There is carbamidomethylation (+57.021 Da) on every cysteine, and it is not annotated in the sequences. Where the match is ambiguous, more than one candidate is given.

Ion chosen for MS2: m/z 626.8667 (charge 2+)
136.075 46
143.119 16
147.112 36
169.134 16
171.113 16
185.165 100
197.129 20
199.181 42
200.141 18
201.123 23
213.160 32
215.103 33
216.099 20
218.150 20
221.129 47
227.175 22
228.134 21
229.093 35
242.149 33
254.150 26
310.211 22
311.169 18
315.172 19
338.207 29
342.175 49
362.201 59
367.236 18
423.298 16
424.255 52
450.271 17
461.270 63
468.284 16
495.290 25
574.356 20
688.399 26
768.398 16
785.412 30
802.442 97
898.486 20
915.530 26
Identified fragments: 802.442 -> y8 | 461.270 -> y5 | 362.201 -> y4 | 342.175 -> internal-INN | 147.112 -> y1 | 785.412 -> y8-NH3 | 338.207 -> b3 | 915.530 -> y9 | 688.399 -> y7 | 201.123 -> y2-NH3 | 310.211 -> a3 | 216.099 -> internal-GSA | 197.129 -> a2 | 218.150 -> y2 | 574.356 -> y6 | 200.141 -> y2-H2O
Proposed sequence: (-17.03)-QLLINNIVGSAK
Confidence in the match: 99%
Not ruled out: none close
PTMs: cyclisation to pyroglutamate on the N-terminus; Molecular formula: C56H97N15O17; Calculated mass: 1251.7187 Da; Cleavages seen: 8 of 11; Taxon: Cupriavidus metallidurans; Precursor neutral mass: 1251.719 Da; Order taken from the database: Q1-L3, G9-S10

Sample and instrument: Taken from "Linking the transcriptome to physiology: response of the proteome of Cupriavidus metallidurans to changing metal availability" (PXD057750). Organism of origin: Cupriavidus metallidurans CH34. Sample details: medium: Tris-buffered mineral salt medium with sodium gluconate. The enzyme used for digestion was trypsin. MS instrument: Orbitrap Exploris 480 | fragmentation: HCD.